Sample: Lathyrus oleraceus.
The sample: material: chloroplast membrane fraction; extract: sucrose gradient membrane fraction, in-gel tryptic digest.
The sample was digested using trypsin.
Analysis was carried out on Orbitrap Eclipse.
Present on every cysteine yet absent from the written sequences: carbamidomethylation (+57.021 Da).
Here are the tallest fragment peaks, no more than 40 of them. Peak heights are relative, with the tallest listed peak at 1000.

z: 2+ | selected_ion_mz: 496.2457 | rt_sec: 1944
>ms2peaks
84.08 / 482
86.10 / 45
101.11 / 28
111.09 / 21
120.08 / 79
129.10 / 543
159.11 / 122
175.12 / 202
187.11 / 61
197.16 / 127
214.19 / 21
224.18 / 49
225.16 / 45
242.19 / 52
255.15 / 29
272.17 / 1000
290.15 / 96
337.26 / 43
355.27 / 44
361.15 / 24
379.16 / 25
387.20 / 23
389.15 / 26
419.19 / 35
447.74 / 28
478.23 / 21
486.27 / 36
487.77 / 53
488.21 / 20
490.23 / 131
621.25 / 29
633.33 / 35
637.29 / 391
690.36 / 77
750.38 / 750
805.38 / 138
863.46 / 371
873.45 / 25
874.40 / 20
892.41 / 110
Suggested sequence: no reliable match
Measured neutral mass: 990.477 Da
Seems to contain ions of: KLLFAEDR [z=2] - y1 175.12, b2 242.19, y2 290.15, b3 355.27, y3 419.19, y4 490.23, y5 637.29, y6 750.38, y7 863.46